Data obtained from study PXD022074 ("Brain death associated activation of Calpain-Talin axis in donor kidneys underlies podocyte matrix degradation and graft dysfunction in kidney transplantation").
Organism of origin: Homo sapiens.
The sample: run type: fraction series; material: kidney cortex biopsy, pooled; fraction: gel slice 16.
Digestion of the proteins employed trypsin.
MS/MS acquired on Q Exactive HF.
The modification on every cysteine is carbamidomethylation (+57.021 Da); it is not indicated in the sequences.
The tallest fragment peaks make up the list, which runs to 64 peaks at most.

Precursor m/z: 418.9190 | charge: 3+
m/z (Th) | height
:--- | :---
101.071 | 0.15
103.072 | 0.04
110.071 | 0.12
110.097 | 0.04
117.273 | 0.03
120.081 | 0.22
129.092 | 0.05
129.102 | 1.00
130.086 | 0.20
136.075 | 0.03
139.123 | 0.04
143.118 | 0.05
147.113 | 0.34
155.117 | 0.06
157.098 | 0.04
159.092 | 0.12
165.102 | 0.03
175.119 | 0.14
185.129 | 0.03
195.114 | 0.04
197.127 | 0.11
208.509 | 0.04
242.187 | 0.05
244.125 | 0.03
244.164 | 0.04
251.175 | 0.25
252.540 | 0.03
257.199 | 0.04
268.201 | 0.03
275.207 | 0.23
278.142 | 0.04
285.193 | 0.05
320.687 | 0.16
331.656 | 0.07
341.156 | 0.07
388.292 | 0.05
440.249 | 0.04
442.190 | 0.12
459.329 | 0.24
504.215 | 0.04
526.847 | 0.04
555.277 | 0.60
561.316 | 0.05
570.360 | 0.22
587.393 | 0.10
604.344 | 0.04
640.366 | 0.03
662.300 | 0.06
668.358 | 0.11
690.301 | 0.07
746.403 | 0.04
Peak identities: 147.113 [y1], 275.207 [y2], 388.292 [y3], 459.329 [y4], 587.393 [y5], 268.201 [b2], 440.249 [b4], 555.277 [b5], 278.142 [b5++], 668.358 [b6], 129.102 [y1-H2O], 130.086 [y1-NH3], 257.199 [y2-H2O], 570.360 [y5-NH3], 251.175 [b2-NH3], 640.366 [a6], 185.129 [int(AI)], 242.187 [int(IK)], 101.071 [immonium Q]
Candidates, best first:
1) (+26.02)-LKGDDLQAIKK (confidence 0.90)
Modifications: an acetaldehyde adduct on the N-terminus
Share of listed intensity explained: 64%
Bond coverage: 8 of 10
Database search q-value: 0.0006
Protein match: Heterogeneous nuclear ribonucleoproteins C1/C2 (HNRNPC, P07910)
Protein positions: 188-198
Organism: Homo sapiens